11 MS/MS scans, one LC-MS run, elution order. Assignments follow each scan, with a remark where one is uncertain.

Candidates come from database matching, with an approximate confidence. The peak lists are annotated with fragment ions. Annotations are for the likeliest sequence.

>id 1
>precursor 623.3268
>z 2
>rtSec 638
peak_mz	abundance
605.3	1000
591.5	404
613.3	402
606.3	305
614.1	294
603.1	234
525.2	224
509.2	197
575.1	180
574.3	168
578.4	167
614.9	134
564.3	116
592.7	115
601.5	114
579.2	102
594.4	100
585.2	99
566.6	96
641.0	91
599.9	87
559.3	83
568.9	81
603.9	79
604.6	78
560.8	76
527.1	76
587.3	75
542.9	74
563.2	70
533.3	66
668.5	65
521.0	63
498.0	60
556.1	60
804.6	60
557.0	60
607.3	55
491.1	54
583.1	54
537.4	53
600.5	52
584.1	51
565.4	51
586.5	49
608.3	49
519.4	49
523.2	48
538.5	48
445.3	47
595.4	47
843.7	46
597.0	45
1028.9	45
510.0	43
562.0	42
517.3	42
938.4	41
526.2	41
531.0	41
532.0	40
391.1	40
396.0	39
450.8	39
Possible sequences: no reliable match

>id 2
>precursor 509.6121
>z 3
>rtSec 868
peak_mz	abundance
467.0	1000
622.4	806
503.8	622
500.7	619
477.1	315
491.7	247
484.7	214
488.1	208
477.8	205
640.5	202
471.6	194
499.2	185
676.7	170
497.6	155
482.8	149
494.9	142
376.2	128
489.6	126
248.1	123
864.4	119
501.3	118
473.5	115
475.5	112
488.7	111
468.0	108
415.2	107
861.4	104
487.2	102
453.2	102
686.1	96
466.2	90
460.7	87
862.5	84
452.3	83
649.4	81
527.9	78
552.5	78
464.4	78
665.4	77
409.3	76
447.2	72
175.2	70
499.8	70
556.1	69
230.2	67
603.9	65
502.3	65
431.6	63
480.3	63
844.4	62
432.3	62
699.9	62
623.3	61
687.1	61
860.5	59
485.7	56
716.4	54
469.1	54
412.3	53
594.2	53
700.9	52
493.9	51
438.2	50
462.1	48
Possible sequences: unidentified

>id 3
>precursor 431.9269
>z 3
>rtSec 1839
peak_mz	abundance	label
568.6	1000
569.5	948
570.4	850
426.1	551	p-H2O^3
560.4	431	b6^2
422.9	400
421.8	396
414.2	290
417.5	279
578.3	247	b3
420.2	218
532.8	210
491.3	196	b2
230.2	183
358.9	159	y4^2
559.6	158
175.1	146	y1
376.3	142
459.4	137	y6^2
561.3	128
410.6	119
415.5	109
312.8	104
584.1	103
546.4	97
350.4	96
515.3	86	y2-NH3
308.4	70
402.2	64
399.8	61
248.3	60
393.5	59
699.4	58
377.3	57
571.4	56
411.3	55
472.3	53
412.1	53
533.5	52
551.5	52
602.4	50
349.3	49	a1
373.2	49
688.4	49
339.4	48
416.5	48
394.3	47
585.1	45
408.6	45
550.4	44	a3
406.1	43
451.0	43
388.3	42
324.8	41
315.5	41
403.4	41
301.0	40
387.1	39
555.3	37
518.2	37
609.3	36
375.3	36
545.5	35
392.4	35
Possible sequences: {"(tmt)-FNSPSK(tmt)R": "70%", "none of these": "30%"}

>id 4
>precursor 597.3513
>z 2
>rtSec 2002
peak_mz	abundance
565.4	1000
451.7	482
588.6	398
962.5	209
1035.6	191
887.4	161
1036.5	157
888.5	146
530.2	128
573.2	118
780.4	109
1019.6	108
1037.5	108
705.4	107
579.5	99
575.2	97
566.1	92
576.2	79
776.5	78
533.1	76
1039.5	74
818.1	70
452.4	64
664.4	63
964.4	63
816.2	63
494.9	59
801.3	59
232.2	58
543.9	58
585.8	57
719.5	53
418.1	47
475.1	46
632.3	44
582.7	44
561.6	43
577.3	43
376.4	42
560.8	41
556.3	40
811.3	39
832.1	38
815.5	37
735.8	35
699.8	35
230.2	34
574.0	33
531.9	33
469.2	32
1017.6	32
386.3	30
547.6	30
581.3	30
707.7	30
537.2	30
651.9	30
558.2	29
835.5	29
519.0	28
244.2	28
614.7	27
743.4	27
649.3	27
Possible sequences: not identified

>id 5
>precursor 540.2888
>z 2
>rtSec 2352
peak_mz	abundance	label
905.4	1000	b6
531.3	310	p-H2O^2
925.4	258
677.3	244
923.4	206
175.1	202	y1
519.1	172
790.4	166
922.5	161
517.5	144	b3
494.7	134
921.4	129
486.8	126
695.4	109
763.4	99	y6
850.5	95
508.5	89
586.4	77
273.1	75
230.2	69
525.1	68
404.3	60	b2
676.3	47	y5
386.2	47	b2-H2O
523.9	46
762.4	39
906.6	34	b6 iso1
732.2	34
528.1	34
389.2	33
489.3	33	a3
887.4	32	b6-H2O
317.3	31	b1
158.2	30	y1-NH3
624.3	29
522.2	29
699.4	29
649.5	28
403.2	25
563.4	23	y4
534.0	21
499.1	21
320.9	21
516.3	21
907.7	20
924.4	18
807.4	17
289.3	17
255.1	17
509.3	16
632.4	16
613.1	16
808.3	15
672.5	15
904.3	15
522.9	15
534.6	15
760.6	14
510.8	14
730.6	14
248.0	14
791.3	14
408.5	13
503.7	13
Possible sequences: {"(tmt)-SSLDIC(cam)R": "55%", "none of these": "45%"}

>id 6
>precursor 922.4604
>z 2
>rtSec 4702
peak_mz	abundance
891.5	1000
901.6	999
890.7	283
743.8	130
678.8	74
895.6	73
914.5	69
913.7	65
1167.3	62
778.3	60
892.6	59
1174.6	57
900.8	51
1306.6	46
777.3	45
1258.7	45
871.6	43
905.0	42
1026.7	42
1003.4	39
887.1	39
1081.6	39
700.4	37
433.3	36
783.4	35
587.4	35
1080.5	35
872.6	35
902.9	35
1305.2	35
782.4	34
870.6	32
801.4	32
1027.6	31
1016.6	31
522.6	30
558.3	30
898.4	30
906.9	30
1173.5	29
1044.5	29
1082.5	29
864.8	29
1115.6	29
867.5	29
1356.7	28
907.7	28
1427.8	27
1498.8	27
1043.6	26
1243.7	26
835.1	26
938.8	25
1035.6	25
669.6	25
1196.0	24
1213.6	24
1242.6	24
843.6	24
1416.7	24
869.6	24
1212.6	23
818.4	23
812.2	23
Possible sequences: unassigned

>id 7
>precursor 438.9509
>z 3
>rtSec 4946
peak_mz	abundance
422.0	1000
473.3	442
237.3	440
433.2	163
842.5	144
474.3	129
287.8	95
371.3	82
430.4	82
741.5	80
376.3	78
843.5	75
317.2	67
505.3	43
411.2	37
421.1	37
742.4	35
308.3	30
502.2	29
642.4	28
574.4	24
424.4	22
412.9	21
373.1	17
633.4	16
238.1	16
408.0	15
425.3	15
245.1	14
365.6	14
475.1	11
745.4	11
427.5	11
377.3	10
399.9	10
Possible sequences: unknown

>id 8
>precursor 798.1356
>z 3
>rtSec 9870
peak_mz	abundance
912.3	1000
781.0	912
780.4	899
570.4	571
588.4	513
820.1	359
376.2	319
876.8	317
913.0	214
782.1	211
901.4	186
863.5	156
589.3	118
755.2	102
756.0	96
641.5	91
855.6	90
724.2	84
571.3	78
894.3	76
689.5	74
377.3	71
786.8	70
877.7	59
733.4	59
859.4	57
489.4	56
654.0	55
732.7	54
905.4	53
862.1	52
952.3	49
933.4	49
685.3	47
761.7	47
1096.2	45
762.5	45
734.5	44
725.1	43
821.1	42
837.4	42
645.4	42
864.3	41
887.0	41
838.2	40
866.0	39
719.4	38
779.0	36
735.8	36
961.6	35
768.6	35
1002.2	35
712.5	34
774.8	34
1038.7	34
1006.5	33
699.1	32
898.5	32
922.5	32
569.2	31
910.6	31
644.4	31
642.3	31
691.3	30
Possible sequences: none found

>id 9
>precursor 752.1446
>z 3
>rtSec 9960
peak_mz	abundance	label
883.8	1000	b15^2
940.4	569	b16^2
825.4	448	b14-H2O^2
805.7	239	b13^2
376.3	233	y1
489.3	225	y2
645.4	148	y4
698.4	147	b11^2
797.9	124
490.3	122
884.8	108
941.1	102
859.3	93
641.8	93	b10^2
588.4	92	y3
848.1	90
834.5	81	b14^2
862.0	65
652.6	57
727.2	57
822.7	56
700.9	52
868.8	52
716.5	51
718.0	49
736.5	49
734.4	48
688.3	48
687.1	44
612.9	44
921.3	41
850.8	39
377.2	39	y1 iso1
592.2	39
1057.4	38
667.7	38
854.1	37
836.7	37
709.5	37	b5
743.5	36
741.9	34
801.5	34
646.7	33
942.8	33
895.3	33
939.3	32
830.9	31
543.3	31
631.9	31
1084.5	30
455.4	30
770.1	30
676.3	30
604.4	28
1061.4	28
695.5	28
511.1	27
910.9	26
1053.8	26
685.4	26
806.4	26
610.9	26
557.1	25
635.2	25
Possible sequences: {"(tmt)-VGLPLLSPEFLLTGVLK(tmt)": "90%"}
Backbone bonds with an ion: 7 of 16

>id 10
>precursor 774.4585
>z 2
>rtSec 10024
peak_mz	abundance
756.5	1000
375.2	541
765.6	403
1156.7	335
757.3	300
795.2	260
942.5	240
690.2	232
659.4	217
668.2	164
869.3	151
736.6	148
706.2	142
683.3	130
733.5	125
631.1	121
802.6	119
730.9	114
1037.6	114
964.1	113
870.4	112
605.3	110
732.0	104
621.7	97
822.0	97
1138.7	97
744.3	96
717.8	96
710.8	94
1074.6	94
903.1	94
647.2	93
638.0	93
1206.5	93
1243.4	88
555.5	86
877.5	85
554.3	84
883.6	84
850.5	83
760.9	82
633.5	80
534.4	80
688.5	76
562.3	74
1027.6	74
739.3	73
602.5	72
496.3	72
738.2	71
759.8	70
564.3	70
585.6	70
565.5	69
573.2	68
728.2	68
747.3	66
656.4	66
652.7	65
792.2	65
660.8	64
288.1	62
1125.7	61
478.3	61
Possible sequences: unassigned

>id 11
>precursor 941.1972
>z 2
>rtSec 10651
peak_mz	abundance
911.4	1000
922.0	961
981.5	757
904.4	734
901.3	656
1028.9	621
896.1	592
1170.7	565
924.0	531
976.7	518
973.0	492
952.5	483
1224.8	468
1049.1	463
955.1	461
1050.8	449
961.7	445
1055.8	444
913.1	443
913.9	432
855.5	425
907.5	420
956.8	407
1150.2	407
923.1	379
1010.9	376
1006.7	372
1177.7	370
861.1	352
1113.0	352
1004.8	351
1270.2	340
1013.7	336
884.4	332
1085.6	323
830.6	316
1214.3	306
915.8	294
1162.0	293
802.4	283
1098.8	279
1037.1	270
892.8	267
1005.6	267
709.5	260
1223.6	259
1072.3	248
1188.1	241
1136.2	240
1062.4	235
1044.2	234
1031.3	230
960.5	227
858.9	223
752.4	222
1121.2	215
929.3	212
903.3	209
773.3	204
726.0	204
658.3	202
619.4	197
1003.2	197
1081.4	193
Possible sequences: unidentified

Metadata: Source species: Homo sapiens. Experimental condition: fraction: 18. Digestion: trypsin. Acquisition: CID on Orbitrap Fusion Lumos. Expect fragment mass errors of up to 0.5 m/z.